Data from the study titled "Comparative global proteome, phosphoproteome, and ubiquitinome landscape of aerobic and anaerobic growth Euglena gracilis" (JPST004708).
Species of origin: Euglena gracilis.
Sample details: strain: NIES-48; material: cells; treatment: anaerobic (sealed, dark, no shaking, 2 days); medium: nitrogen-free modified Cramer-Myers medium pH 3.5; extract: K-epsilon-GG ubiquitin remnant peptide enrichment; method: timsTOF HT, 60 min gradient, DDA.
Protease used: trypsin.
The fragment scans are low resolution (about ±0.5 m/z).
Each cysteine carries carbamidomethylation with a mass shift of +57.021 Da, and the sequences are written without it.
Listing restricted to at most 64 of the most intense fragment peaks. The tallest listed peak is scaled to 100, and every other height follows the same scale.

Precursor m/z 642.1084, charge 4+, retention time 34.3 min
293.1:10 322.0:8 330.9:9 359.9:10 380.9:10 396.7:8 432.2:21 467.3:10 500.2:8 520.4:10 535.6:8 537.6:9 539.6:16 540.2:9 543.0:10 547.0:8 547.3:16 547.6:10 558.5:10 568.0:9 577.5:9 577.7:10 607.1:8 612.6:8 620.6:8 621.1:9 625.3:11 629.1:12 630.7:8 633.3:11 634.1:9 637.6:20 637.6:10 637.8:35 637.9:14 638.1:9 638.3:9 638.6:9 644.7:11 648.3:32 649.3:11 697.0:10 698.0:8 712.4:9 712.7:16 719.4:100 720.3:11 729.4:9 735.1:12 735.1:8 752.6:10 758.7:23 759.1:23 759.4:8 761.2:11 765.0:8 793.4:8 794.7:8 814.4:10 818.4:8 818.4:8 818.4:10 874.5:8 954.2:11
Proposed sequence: EYALGQFKSRNIKVLVATDVASR
Est. probability: 90%
Elemental formula: C114H189N33O34; Explained intensity: 31%; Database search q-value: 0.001; From protein: RNA helicase (DDX3A, A0AA51UAP6); Residues: 381-403; Order not shown by the fragments: E1-Y2, A3-L15, V20-R23
Peak annotations: b2 293.1, y4 432.2, y5 547.3, precursor-H2O++++ 637.8, y6 648.3, y6 isotope 649.3, y7 719.4, y7 isotope 720.3, y8 818.4, b15++ 874.5